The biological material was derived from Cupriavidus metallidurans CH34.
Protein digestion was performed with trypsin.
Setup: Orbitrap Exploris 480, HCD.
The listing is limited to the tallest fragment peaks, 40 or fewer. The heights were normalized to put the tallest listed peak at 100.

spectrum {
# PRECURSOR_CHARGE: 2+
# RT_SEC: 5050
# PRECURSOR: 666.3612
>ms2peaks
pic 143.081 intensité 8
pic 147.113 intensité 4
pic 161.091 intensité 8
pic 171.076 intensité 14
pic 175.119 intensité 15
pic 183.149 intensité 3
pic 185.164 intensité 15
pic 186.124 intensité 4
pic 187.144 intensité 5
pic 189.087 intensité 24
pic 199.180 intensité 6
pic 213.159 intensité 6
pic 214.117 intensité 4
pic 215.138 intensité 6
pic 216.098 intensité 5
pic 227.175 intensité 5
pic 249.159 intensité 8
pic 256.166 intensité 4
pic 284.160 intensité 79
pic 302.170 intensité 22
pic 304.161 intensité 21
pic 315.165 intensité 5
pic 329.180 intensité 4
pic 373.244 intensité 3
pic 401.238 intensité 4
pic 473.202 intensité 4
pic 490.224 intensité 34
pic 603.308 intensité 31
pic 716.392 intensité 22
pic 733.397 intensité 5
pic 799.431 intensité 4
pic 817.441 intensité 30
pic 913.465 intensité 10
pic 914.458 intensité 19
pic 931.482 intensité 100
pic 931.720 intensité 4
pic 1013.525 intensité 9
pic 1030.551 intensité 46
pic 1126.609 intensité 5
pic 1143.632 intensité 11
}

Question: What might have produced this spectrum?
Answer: STLVNTLIGEER
Certainty: almost certain
Other contenders: none close

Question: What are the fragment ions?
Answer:
- 161.091: a2
- 171.076: b2-H2O
- 175.119: y1
- 185.164: int. LV-CO
- 186.124: int. VN-CO
- 187.144: int. TL-CO
- 189.087: b2
- 199.180: int. LI-CO
- 213.159: int. LV
- 214.117: int. VN
- 215.138: int. TL
- 216.098: int. NT
- 227.175: int. LI
- 284.160: b3-H2O
- 302.170: b3
- 304.161: y2
- 315.165: int. VNT
- 329.180: int. NTL
- 373.244: a4
- 401.238: b4
- 473.202: y4-NH3
- 490.224: y4
- 603.308: y5
- 716.392: y6
- 799.431: y7-H2O
- 817.441: y7
- 913.465: y8-H2O
- 914.458: y8-NH3
- 931.482: y8
- 1013.525: y9-NH3
- 1030.551: y9
- 1126.609: y10-NH3
- 1143.632: y10